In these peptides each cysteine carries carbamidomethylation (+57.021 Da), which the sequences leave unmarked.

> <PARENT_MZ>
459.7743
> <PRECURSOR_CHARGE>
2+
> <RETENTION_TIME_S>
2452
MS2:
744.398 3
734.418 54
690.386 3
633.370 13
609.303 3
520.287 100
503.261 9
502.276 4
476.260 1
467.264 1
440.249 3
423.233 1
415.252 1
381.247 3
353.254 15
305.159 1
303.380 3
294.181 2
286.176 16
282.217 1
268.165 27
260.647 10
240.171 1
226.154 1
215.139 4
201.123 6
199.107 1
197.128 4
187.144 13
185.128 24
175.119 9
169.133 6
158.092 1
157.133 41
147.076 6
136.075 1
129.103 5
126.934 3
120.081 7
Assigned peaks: y1 (175.12); y3 (423.23); y4 (520.29); y4(2+) (260.65); y5 (633.37); y6 (734.42); b2 (185.13); b3 (286.18); y1-17 (158.09); y2-17 (305.16); y4-18 (502.28); y4-17 (503.26); y7-18(2+) (415.25); b3-18 (268.17); b4-18 (381.25); a2 (157.13); int. LT-28 (187.14); int. LT-18 (197.13); int. PT (199.11); int. LT (215.14); Imm-F (120.08)
Peptide candidates:
1. ALTIPTFR (99%)
Elemental formula: C43H71N11O11 | Intensity explained: 84% | Backbone bonds with an ion: 5 of 7 | Taxon: Stylophora pistillata | Residues the ladder does not order: A1-L2, T6-F7

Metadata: The protease used was trypsin. Fragment ions were generated by HCD.